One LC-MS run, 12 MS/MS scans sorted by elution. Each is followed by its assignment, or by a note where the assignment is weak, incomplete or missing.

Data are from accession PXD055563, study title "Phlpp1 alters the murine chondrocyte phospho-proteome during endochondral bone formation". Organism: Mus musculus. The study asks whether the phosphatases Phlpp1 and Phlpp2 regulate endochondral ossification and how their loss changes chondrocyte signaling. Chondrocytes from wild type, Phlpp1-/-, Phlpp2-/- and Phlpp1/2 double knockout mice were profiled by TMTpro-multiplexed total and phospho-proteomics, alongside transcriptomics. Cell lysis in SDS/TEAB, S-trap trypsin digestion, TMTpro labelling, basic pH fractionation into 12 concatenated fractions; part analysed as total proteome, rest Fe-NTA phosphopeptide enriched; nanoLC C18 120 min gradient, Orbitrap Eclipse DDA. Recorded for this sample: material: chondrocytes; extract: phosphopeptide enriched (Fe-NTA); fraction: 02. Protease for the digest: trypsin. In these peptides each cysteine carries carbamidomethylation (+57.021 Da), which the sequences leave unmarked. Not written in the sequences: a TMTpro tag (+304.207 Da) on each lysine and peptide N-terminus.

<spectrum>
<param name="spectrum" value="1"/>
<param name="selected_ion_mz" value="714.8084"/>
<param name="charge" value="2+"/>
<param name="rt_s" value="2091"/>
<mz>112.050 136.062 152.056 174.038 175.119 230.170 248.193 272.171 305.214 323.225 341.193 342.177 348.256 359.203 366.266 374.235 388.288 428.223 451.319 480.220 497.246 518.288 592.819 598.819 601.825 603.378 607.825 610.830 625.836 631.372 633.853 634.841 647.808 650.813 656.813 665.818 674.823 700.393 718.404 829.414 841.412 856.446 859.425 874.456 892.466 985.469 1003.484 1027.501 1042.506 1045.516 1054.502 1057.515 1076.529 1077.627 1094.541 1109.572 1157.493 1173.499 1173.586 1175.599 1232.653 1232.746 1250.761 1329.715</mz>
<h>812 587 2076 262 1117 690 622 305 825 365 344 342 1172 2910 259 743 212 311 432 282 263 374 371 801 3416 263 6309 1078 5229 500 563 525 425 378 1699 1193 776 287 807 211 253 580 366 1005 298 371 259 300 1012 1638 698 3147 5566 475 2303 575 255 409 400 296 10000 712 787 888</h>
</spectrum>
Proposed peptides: {"S[Phospho]GSISSS[Phospho]PSR": "probable, 85%"}
Precursor mass error: +0.2 ppm | Share of listed intensity explained: 12%
Fragment ions: y1 at 175.119 | whole tag at 305.214 | y3-H2O at 341.193 | y3-NH3 at 342.177 | y3 at 359.203 | y4-H3PO4 at 428.223 | b3-H3PO4 at 518.288 | b4-H3PO4 at 631.372 | precursor-H3PO4++ at 665.818 | b5-H3PO4 at 718.404 | y9-H3PO4 at 859.425

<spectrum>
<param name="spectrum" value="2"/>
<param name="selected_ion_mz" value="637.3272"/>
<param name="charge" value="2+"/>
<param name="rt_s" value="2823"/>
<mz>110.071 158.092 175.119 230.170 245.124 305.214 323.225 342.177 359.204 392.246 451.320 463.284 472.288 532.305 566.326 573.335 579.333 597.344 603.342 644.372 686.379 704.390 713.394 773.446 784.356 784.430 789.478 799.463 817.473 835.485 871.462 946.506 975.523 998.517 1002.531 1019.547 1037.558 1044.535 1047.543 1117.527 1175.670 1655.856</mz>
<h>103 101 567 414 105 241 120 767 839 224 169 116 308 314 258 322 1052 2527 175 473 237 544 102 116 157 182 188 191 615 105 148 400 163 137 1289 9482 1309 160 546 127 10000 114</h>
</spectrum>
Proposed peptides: {"SAS[Phospho]ATLPSR": "secure, 99%"}
Precursor mass error: -0.1 ppm | Share of listed intensity explained: 17% | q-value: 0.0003
Fragment ions: y1-NH3 at 158.092 | y1 at 175.119 | y2-NH3 at 245.124 | whole tag at 305.214 | y3-NH3 at 342.177 | y3 at 359.204 | b1 at 392.246 | b2 at 463.284 | y4 at 472.288 | b3-H3PO4 at 532.305 | y5 at 573.335 | b4-H3PO4 at 603.342 | y6 at 644.372 | b5-H3PO4 at 704.390 | y7-H3PO4 at 713.394 | b5-H2O at 784.356 | y8-H3PO4 at 784.430 | b6-H3PO4 at 817.473

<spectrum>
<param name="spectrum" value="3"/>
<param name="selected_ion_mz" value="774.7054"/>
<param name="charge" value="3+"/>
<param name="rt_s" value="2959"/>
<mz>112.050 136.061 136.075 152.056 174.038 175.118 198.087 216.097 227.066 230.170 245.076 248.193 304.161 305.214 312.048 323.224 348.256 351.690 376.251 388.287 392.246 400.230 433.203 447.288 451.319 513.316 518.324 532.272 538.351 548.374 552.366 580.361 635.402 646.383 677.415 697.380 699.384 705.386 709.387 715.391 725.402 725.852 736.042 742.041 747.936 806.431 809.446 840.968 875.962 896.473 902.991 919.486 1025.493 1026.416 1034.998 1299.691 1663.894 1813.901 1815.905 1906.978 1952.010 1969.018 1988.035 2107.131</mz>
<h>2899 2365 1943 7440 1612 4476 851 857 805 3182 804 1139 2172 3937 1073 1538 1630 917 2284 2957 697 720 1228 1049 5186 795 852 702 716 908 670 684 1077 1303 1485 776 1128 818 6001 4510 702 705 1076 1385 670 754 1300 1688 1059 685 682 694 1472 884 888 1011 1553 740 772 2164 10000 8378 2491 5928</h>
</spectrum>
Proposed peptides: {"AAAQYSS[Phospho]QKS[Phospho]VEER": "favoured, 75%", "AAAQYS[Phospho]S[Phospho]QKSVEER": "outside chance, 10%", "AAAQYS[Phospho]SQKS[Phospho]VEER": "outside chance, 10%"}
Fragment ions (first sequence): Y immonium at 136.075 | y1 at 175.118 | y2 at 304.161 | whole tag at 305.214 | a1 at 348.256 | b1 at 376.251 | y3 at 433.203 | b2 at 447.288 | b3 at 518.324 | y4 at 532.272 | b4 at 646.383 | precursor-H3PO4+++ at 742.041 | b5 at 809.446 | b6 at 896.473

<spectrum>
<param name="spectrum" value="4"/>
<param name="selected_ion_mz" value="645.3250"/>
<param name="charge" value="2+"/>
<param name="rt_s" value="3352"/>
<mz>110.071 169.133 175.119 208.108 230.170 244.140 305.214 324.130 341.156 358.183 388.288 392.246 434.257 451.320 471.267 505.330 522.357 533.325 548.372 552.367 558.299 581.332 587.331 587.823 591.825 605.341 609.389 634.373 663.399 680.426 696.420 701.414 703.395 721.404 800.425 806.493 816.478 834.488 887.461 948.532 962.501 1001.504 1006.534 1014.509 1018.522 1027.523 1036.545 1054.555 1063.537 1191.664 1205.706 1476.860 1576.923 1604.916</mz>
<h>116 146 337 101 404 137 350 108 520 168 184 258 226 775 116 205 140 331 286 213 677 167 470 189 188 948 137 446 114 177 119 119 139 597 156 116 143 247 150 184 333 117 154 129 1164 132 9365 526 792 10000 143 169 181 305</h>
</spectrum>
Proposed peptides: {"SLESINS[Phospho]R": "probable, 90%"}
Precursor mass error: +0.4 ppm | Share of listed intensity explained: 13% | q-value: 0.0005
Fragment ions: y1 at 175.119 | y2-H3PO4 at 244.140 | whole tag at 305.214 | y3-H3PO4 at 358.183 | b1 at 392.246 | y4-H3PO4 at 471.267 | b2 at 505.330 | y5-H3PO4 at 558.299 | b3 at 634.373 | b4-H2O at 703.395 | b4 at 721.404 | y7-H3PO4 at 800.425 | a5 at 806.493 | b5-H2O at 816.478 | b5 at 834.488 | b6 at 948.532

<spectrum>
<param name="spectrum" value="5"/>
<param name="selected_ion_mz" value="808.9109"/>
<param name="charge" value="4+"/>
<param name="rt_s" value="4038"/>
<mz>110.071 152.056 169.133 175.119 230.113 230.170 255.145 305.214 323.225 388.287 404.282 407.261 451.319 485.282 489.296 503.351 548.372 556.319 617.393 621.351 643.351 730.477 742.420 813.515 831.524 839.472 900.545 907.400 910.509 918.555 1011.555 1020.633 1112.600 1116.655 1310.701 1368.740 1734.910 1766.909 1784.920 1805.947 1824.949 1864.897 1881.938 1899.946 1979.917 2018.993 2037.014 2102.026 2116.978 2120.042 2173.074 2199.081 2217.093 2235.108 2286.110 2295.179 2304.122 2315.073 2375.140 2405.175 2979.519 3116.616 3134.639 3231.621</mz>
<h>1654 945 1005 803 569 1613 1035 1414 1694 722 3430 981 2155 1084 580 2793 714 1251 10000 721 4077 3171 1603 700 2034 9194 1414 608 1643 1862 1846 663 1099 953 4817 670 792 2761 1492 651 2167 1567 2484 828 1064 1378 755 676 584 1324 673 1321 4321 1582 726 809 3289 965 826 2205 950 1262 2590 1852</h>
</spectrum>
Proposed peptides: {"VVNITSPTHDGSSRS[Phospho]PTTTAPVSAAAAPR": "probable, 85%", "VVNITSPTHDGSS[Phospho]RSPTTTAPVSAAAAPR": "outside chance, 5%", "VVNITSPTHDGS[Phospho]SRSPTTTAPVSAAAAPR": "outside chance, 5%"}
Precursor mass error: -2.0 ppm | Share of listed intensity explained: 73%
Fragment ions (first sequence): H immonium at 110.071 | y1 at 175.119 | internal-SAA at 230.113 | y2-NH3 at 255.145 | whole tag at 305.214 | b1 at 404.282 | y5 at 485.282 | b2 at 503.351 | y6 at 556.319 | b3 at 617.393 | y7 at 643.351 | b4 at 730.477 | y8 at 742.420 | b5-H2O at 813.515 | b5 at 831.524 | y9 at 839.472 | b6-H2O at 900.545 | y10 at 910.509 | b6 at 918.555 | y11 at 1011.555 | y12 at 1112.600 | b8 at 1116.655 | y14 at 1310.701 | b10 at 1368.740 | y19-H3PO4 at 1766.909 | b15-H3PO4 at 1824.949 | y19 at 1864.897 | y20-H3PO4 at 1881.938 | y20 at 1979.917 | y21-H3PO4 at 2018.993 | y21 at 2116.978 | y22-H3PO4 at 2120.042 | y23-H3PO4 at 2217.093 | y24-H3PO4 at 2304.122 | y23 at 2315.073 | y25-H3PO4 at 2405.175

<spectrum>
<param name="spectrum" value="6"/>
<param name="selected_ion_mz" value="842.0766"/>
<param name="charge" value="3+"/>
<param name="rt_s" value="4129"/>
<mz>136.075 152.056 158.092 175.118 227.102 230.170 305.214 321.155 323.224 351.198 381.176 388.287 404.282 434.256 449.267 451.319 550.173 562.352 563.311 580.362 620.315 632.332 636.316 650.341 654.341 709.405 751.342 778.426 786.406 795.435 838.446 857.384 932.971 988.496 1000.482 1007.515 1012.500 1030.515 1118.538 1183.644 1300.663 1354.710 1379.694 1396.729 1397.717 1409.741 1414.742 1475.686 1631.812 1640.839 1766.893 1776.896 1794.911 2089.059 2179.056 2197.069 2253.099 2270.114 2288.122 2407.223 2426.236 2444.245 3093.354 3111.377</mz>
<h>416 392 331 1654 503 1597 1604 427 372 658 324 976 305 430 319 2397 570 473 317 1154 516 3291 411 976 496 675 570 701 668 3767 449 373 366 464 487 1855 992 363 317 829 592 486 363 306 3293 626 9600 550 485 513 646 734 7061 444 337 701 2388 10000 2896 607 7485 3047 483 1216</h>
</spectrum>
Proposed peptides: {"GSGGS[Phospho]PGPEPPGRPDGSSLLYR": "probable, 90%"}
Precursor mass error: -0.0 ppm | Share of listed intensity explained: 47% | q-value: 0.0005
Fragment ions: Y immonium at 136.075 | y1-NH3 at 158.092 | y1 at 175.118 | internal-PE at 227.102 | whole tag at 305.214 | y2-NH3 at 321.155 | internal-PGPE at 381.176 | b2 at 449.267 | b4 at 563.311 | internal-PPGRPD at 620.315 | b5-H3PO4 at 632.332 | y12-H2O++ at 650.341 | b7-H3PO4 at 786.406 | y7 at 795.435 | b19-H3PO4++ at 988.496 | y9 at 1007.515 | b9-H3PO4 at 1012.500 | y12-NH3 at 1300.663 | y13-H2O at 1396.729 | y13-NH3 at 1397.717 | y13 at 1414.742 | b15-H3PO4 at 1631.812 | y15 at 1640.839 | y17-H2O at 1776.896 | y17 at 1794.911 | b20-H3PO4 at 2089.059

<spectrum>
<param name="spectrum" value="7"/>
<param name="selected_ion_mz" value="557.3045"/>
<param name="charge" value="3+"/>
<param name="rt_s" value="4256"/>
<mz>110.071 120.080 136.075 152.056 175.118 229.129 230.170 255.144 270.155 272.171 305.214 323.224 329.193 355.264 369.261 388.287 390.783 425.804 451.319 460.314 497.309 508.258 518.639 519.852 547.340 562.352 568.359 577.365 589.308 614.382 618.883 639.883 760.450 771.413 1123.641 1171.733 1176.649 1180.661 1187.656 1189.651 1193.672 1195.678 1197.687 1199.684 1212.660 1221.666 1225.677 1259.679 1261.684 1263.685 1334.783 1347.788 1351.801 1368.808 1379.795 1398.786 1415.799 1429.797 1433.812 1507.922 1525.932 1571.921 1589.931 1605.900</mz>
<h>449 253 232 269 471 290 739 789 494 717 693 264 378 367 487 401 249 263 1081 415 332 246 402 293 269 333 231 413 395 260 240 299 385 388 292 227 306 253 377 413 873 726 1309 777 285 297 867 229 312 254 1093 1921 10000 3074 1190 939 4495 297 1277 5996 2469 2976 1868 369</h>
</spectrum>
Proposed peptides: {"KLS[Phospho]FSM[Oxidation]PR": "probable, 85%"}
Precursor mass error: -0.2 ppm | Share of listed intensity explained: 8%
Fragment ions: F immonium at 120.080 | y1 at 175.118 | y2-NH3 at 255.144 | y2 at 272.171 | whole tag at 305.214 | b1++ at 369.261 | b2++ at 425.804 | b3-H3PO4++ at 460.314 | b5-H3PO4++ at 577.365 | y5-CH4SO at 589.308

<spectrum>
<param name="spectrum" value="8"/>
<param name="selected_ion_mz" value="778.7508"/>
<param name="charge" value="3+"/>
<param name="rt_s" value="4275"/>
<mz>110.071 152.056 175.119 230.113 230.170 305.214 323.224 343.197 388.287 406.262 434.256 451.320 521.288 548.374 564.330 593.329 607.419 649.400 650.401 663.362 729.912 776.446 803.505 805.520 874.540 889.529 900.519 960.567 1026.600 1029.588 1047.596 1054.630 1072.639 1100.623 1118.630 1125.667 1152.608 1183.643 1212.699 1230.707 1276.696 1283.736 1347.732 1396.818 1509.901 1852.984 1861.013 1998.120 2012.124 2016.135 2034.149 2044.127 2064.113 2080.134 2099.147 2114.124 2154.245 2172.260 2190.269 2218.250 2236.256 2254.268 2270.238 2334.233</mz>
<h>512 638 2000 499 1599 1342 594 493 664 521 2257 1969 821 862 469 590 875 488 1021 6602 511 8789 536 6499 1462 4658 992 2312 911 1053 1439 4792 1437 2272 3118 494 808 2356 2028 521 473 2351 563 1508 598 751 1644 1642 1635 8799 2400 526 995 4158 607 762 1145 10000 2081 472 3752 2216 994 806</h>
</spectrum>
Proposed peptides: {"ESAALLASAPM[Oxidation]S[Phospho]PTKR": "secure, 99%"}
Precursor mass error: -0.2 ppm | Share of listed intensity explained: 41% | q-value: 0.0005
Fragment ions: y1 at 175.119 | internal-SAA at 230.113 | whole tag at 305.214 | internal-SAAL at 343.197 | a1 at 406.262 | b1 at 434.256 | b2 at 521.288 | a3 at 564.330 | y2 at 607.419 | b4 at 663.362 | b5 at 776.446 | y4 at 805.520 | y5-H3PO4 at 874.540 | b6 at 889.529 | b7 at 960.567 | b8-H2O at 1029.588 | b8 at 1047.596 | b9-H2O at 1100.623 | b9 at 1118.630 | y7-CH4SO at 1152.608 | y9-H3PO4 at 1276.696 | y10-H3PO4 at 1347.732 | precursor at 2334.233

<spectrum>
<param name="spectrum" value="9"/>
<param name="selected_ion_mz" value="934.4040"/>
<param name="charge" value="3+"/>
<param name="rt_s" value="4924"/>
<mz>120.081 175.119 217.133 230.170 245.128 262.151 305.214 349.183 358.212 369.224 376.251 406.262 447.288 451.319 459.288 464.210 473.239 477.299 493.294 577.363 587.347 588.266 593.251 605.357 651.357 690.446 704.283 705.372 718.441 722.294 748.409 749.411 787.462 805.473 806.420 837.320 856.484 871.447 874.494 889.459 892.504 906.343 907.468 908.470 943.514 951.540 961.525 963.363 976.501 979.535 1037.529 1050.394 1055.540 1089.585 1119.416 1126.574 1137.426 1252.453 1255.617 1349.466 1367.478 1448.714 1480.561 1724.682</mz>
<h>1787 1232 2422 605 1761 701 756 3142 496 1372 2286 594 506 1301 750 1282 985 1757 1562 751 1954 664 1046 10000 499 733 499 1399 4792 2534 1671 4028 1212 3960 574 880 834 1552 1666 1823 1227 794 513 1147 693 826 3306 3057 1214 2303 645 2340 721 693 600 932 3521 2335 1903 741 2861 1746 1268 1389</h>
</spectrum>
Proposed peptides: {"ATQISSSPFLDDSSGS[Phospho]DEEDSSR": "secure, 98%"}
Precursor mass error: +0.6 ppm | Share of listed intensity explained: 72%
Fragment ions: F immonium at 120.081 | y1 at 175.119 | internal-PF-CO at 217.133 | internal-PF at 245.128 | y2 at 262.151 | whole tag at 305.214 | y3 at 349.183 | internal-PFL at 358.212 | b1 at 376.251 | b2-H2O at 459.288 | y4 at 464.210 | internal-PFLD at 473.239 | b2 at 477.299 | a3 at 577.363 | b3-H2O at 587.347 | internal-PFLDD at 588.266 | y5 at 593.251 | b3 at 605.357 | a4 at 690.446 | y6-H2O at 704.283 | b4 at 718.441 | y6 at 722.294 | b5-H2O at 787.462 | b5 at 805.473 | y7 at 837.320 | b6-H2O at 874.494 | b6 at 892.504 | y8-H3PO4 at 906.343 | a7 at 951.540 | b7-H2O at 961.525 | y9-H3PO4 at 963.363 | b7 at 979.535 | y10-H3PO4 at 1050.394 | y11-H3PO4 at 1137.426 | y12-H3PO4 at 1252.453 | y13-H3PO4 at 1367.478 | y14-H3PO4 at 1480.561 | y16-H3PO4 at 1724.682

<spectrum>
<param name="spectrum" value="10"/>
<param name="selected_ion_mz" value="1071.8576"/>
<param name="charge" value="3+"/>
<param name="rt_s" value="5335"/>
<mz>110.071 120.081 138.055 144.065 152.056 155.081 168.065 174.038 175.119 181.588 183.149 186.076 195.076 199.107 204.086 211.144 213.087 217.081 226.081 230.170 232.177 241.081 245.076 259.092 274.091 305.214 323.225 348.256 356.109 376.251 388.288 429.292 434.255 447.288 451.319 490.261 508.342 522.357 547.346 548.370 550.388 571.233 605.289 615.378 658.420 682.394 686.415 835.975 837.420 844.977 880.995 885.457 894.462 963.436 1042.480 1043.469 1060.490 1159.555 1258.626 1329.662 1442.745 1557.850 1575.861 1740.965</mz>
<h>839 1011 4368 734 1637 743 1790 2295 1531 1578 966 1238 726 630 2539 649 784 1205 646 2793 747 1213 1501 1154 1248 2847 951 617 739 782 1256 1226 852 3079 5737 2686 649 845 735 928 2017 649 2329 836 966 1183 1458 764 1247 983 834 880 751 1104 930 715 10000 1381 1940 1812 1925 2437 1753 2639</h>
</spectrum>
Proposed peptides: {"S[Phospho]KSISSS[Phospho]NPDLAVVPGSVDDEVSR": "outside chance, 25%", "SKS[Phospho]ISSS[Phospho]NPDLAVVPGSVDDEVSR": "outside chance, 20%", "S[Phospho]KSISS[Phospho]SNPDLAVVPGSVDDEVSR": "outside chance, 20%", "SKS[Phospho]ISS[Phospho]SNPDLAVVPGSVDDEVSR": "outside chance, 20%"}
Fragment ions (first sequence): y1 at 175.119 | whole tag at 305.214 | b3-H3PO4++ at 447.288 | y4 at 490.261 | b5-H3PO4++ at 547.346 | internal-PGSVDD at 571.233 | y5 at 605.289 | b10-H3PO4++ at 837.420 | y9 at 963.436 | y10-H2O at 1042.480 | y10-NH3 at 1043.469 | y10 at 1060.490 | y11 at 1159.555 | y12 at 1258.626 | y13 at 1329.662 | y14 at 1442.745

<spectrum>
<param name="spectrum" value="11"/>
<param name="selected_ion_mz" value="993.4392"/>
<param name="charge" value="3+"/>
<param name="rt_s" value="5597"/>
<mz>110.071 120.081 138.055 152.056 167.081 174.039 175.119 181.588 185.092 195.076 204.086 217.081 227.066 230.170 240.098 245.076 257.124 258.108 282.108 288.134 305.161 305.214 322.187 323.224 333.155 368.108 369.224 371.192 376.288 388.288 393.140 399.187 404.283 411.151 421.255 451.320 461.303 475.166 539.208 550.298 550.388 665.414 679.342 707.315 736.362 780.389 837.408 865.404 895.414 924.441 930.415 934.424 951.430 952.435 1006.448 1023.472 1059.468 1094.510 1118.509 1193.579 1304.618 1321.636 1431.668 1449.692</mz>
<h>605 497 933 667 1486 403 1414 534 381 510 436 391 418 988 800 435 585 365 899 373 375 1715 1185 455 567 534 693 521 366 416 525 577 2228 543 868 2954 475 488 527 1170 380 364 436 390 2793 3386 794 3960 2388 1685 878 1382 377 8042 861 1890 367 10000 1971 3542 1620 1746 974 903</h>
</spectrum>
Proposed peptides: {"VGCDESPS[Phospho]PSEQQVAQDTEEVFR": "probable, 85%", "VGCDESPSPS[Phospho]EQQVAQDTEEVFR": "outside chance, 10%"}
Precursor mass error: -0.5 ppm | Share of listed intensity explained: 77% | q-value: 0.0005
Fragment ions (first sequence): F immonium at 120.081 | internal-SP-H2O at 167.081 | y1 at 175.119 | internal-SP at 185.092 | internal-ES at 217.081 | internal-DE-H2O at 227.066 | internal-EQ-H2O at 240.098 | internal-DE at 245.076 | internal-QQ at 257.124 | internal-EQ at 258.108 | y2-NH3 at 305.161 | whole tag at 305.214 | y2 at 322.187 | a1 at 376.288 | b1 at 404.283 | y3 at 421.255 | b2 at 461.303 | internal-DTEE at 475.166 | y4 at 550.298 | y5 at 679.342 | b4 at 736.362 | y6 at 780.389 | a5 at 837.408 | b5 at 865.404 | y7 at 895.414 | a6 at 924.441 | b6-H2O at 934.424 | b6 at 952.435 | y8-NH3 at 1006.448 | y8 at 1023.472 | y9 at 1094.510 | b8-H3PO4 at 1118.509 | y10 at 1193.579 | y11-NH3 at 1304.618 | y11 at 1321.636 | y12 at 1449.692

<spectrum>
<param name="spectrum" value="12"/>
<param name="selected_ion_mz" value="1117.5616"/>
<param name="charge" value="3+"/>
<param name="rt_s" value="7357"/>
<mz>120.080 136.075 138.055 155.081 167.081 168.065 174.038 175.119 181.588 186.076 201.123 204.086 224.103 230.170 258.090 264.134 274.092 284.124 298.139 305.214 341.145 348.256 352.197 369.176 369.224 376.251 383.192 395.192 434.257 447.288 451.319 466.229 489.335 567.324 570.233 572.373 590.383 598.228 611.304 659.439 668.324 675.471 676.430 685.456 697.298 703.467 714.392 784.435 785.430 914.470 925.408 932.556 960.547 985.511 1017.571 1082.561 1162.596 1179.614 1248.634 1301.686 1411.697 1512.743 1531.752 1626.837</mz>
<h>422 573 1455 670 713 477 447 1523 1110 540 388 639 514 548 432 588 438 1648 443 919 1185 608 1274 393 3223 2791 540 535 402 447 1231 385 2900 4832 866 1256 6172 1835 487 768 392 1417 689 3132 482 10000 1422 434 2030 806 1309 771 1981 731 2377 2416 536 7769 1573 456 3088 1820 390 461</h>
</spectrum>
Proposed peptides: {"AITLPCGPGEVLDLTYS[Phospho]PPAEAFPTPPR": "secure, 99%"}
Precursor mass error: -0.0 ppm | Share of listed intensity explained: 83%
Fragment ions: F immonium at 120.080 | Y immonium at 136.075 | internal-GP at 155.081 | y1 at 175.119 | internal-PC at 258.090 | internal-PGE at 284.124 | internal-PAE at 298.139 | whole tag at 305.214 | internal-GPGE at 341.145 | a1 at 348.256 | y3-NH3 at 352.197 | internal-PAEA at 369.176 | y3 at 369.224 | b1 at 376.251 | internal-PGEV at 383.192 | internal-PPAE at 395.192 | internal-PPAEA at 466.229 | b2 at 489.335 | y5 at 567.324 | b3-H2O at 572.373 | b3 at 590.383 | internal-PCGPGE at 598.228 | internal-PGEVLD at 611.304 | a4 at 675.471 | b4-H2O at 685.456 | b4 at 703.467 | y6 at 714.392 | y7 at 785.430 | y8 at 914.470 | a6 at 932.556 | b6 at 960.547 | y9 at 985.511 | b7 at 1017.571 | y10 at 1082.561 | y11-NH3 at 1162.596 | y11 at 1179.614 | y12-H3PO4 at 1248.634 | y13-H3PO4 at 1411.697 | y14-H3PO4 at 1512.743